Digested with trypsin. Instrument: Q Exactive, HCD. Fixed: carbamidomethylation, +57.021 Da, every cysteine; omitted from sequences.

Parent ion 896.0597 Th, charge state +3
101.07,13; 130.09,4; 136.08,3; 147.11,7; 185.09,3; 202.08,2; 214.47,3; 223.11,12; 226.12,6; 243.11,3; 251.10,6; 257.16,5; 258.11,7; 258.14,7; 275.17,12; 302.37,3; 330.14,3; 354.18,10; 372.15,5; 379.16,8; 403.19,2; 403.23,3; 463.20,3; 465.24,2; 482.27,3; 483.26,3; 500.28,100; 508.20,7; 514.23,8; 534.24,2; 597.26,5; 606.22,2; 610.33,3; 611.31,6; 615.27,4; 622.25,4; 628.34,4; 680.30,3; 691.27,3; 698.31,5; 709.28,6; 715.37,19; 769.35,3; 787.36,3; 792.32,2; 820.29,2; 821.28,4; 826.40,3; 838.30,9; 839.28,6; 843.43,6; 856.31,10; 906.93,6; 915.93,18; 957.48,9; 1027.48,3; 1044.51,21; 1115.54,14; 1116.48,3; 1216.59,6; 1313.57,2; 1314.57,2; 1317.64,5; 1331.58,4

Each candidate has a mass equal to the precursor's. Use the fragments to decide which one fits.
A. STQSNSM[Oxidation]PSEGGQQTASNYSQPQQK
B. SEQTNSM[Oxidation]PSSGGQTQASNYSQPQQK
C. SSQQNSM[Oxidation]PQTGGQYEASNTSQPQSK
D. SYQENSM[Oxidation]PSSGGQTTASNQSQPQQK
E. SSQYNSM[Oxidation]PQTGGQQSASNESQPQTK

Choice D (SYQENSM[Oxidation]PSSGGQTTASNQSQPQQK).

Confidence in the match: 99%
Explained peaks: imm(Q) 101.07 | y_1-NH3 130.09 | imm(Y) 136.08 | y_1 147.11 | int(PS) 185.09 | int(NS) 202.08 | a_2 223.11 | int(QP) 226.12 | int(NQ) 243.11 | b_2 251.10 | y_2-H2O 257.16 | int(QE) 258.11 | y_2-NH3 258.14 | y_2 275.17 | int(SNQ) 330.14 | int(QPQ) 354.18 | int(QEN) 372.15 | b_3 379.16 | y_3 403.23 | y_4-H2O 482.27 | y_4-NH3 483.26 | y_4 500.28 | b_4 508.20 | int(PSSGGQ) 514.23 | y_5-NH3 611.31 | b_5 622.25 | y_5 628.34 | b_6-H2O 691.27 | b_6 709.28 | y_6 715.37 | b_7-CH4SO 792.32 | y_7-NH3 826.40 | b_7-H2O 838.30 | b_7-NH3 839.28 | y_7 843.43 | b_7 856.31 | y_18-H2O++ 906.93 | y_18++ 915.93 | y_8 957.48 | y_9-NH3 1027.48 | y_9 1044.51 | y_10 1115.54 | y_11 1216.59 | y_12 1317.64